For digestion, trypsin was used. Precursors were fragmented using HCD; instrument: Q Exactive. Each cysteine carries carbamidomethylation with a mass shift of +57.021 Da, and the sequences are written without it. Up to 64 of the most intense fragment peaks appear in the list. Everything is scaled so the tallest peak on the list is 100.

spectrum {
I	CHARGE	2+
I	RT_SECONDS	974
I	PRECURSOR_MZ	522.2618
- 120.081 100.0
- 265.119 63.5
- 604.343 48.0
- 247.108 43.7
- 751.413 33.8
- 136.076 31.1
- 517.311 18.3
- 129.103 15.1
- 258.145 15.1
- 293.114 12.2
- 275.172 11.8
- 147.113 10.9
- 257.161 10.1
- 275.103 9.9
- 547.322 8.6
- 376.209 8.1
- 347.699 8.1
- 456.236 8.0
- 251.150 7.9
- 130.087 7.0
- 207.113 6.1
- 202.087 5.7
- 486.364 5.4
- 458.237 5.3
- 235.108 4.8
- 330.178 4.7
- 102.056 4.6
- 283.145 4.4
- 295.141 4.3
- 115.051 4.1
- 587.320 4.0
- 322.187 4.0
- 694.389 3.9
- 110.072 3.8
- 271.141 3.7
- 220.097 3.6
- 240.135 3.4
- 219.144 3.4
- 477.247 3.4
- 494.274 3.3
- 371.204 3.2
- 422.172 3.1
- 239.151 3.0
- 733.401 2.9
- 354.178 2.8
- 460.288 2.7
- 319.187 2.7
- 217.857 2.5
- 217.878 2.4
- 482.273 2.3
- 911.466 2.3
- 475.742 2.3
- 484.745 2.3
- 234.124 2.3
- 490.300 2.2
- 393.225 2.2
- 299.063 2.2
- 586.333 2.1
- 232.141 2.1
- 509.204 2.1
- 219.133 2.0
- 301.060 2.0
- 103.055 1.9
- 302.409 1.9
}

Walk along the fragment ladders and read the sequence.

Precursor neutral mass is 1042.509 Da (m/z 522.2618, charge state 2+).

For the y series, read from the C-terminus and start from water plus a proton (19.018):
y1 147.113: +128.095 = K
y2 275.172: +128.059 = Q
y? 517.311: +242.139 = perhaps E + L/I, or K + N (order unknown)
y? 604.343: +87.032 = S
y? 751.413: +147.070 = F
From the final y ion to the whole peptide (MH+): 292.10 = perhaps E + Y (order unknown)

From these steps alone: [gap 292.10]FS[gap 242.139]QK.

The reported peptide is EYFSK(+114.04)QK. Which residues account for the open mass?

292.10 = EY (calculated 292.106)
242.139 = K(+114.04) (calculated 242.138)
The whole peptide comes to 1042.508 Da, against 1042.509 measured.

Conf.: near certain, 99%
Annotated peaks: 102.056 [a1]; 120.081 [Imm-F]; 129.103 [y1-H2O]; 130.087 [y1-NH3]; 136.076 [Imm-Y]; 147.113 [y1]; 207.113 [FS-CO internal]; 235.108 [FS internal]; 257.161 [y2-H2O]; 258.145 [y2-NH3]; 265.119 [a2]; 275.103 [b2-H2O]; 275.172 [y2]; 293.114 [b2]; 330.178 [SK(+114.04) internal]; 371.204 [K(+114.04)Q internal]; 376.209 [y5^2]; 422.172 [b3-H2O]; 458.237 [SK(+114.04)Q internal]; 477.247 [FSK(+114.04) internal]; 509.204 [b4-H2O]; 517.311 [y3]; 586.333 [y4-H2O]; 587.320 [y4-NH3]; 604.343 [y4]; 733.401 [y5-H2O]; 751.413 [y5]